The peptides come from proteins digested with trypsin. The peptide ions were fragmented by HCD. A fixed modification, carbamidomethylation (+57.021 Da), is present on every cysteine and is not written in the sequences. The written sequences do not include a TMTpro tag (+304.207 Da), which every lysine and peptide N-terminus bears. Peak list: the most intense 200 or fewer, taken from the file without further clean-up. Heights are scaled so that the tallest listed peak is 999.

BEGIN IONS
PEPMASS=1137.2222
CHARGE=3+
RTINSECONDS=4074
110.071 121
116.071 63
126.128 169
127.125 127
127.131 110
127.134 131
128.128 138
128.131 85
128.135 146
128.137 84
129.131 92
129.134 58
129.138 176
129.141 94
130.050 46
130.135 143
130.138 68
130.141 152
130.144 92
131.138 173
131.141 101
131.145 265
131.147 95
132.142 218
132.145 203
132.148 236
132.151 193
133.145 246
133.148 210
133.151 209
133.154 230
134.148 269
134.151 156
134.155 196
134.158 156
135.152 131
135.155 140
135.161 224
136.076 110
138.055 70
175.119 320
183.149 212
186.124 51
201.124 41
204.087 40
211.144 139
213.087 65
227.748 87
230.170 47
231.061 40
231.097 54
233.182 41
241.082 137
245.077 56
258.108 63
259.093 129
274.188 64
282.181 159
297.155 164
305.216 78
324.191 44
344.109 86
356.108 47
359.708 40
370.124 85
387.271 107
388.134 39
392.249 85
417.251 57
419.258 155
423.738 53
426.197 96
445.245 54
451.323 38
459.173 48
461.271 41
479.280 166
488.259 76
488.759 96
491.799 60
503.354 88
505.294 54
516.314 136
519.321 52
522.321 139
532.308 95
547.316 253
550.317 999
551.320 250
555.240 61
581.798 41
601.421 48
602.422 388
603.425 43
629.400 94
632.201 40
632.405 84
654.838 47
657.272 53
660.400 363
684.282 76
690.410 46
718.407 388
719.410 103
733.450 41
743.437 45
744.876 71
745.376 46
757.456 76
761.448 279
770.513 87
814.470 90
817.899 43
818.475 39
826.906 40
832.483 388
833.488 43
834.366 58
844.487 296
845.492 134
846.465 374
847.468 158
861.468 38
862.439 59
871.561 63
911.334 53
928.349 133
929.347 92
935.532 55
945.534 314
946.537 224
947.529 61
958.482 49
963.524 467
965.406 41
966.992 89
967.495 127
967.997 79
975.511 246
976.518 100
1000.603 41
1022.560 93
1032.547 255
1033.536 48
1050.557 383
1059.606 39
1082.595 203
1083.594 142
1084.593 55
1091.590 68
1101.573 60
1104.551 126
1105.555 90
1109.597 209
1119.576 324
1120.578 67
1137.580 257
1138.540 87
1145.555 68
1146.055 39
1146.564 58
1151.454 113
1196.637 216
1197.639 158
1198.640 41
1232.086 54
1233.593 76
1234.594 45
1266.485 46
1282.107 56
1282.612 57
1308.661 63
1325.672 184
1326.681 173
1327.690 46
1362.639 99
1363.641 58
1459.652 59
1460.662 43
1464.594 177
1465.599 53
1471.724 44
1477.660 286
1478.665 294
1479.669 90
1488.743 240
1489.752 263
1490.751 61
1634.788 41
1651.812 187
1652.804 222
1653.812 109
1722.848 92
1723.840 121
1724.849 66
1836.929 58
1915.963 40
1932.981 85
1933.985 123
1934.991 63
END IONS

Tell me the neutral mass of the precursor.
M = (m/z − 1.00728) × 3 = 3408.645 Da.

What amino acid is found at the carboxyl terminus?
Arginine (R)

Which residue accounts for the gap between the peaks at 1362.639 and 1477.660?
The gap is 115.021, which matches aspartate (D), residue mass 115.027.

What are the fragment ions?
{"175.119": "y1", "274.188": "y2", "387.271": "y3", "516.314": "y4", "629.400": "y5", "757.456": "y6", "844.487": "y7", "945.534": "y8", "1082.595": "y9", "1196.637": "y10", "1325.672": "y11", "1488.743": "y12", "744.876": "y12++", "1651.812": "y13", "1722.848": "y14", "1932.981": "y16", "966.992": "y16++", "392.249": "b1", "479.280": "b2", "550.317": "b3", "718.407": "b5", "846.465": "b6", "975.511": "b7", "1104.551": "b8", "1233.593": "b9", "1362.639": "b10", "1477.660": "b11", "1308.661": "y11-NH3", "654.838": "y11-NH3++", "1471.724": "y12-NH3", "1634.788": "y13-NH3", "817.899": "y13-NH3++", "1915.963": "y16-NH3", "461.271": "b2-H2O", "532.308": "b3-H2O", "958.482": "b7-NH3", "1459.652": "b11-H2O", "522.321": "a3", "690.410": "a5", "818.475": "a6", "183.149": "PL-CO internal", "211.144": "PL internal", "213.087": "DP internal", "231.097": "EE-CO internal", "241.082": "EE-H2O internal", "245.077": "ED internal", "258.108": "QE internal", "259.093": "EE internal", "282.181": "PLA internal", "297.155": "PAQ internal", "370.124": "EEE-H2O internal", "388.134": "EEE internal", "426.197": "PAQE internal", "445.245": "PLAY internal", "555.240": "PAQEE internal", "684.282": "PAQEEE internal", "110.071": "imm. H", "136.076": "imm. Y", "305.216": "whole tag", "126.128": "reporter ion", "127.125": "reporter ion", "127.131": "reporter ion", "127.134": "reporter ion", "128.128": "reporter ion", "128.131": "reporter ion", "128.135": "reporter ion", "128.137": "reporter ion", "129.131": "reporter ion", "129.134": "reporter ion", "129.138": "reporter ion", "129.141": "reporter ion", "130.135": "reporter ion", "130.138": "reporter ion", "130.141": "reporter ion", "130.144": "reporter ion", "131.138": "reporter ion", "131.141": "reporter ion", "131.145": "reporter ion", "131.147": "reporter ion", "132.142": "reporter ion", "132.145": "reporter ion", "132.148": "reporter ion", "132.151": "reporter ion", "133.145": "reporter ion", "133.148": "reporter ion", "133.151": "reporter ion", "133.154": "reporter ion", "134.148": "reporter ion", "134.151": "reporter ion", "134.155": "reporter ion", "134.158": "reporter ion", "135.152": "reporter ion", "135.155": "reporter ion", "135.161": "reporter ion", "551.320": "b3 isotope", "719.410": "b5 isotope", "745.376": "y12++ isotope", "845.492": "y7 isotope", "847.468": "b6 isotope", "946.537": "y8 isotope", "967.495": "y16++ isotope", "967.997": "y16++ 2nd isotope", "976.518": "b7 isotope", "1083.594": "y9 isotope", "1084.593": "y9 2nd isotope", "1105.555": "b8 isotope", "1197.639": "y10 isotope", "1198.640": "y10 2nd isotope", "1234.594": "b9 isotope", "1326.681": "y11 isotope", "1327.690": "y11 2nd isotope", "1363.641": "b10 isotope", "1460.662": "b11-H2O isotope", "1478.665": "b11 isotope", "1479.669": "b11 2nd isotope", "1489.752": "y12 isotope", "1490.751": "y12 2nd isotope", "1652.804": "y13 isotope", "1653.812": "y13 2nd isotope", "1723.840": "y14 isotope", "1724.849": "y14 2nd isotope", "1933.985": "y16 isotope", "1934.991": "y16 2nd isotope"}

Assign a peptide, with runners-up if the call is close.
SSAPAQEEEEDPLAYYENHTSQIEIVR (confidence 0.99)

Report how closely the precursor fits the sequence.
The calculated value is m/z 1137.2167, and the resulting error is +4.9 ppm.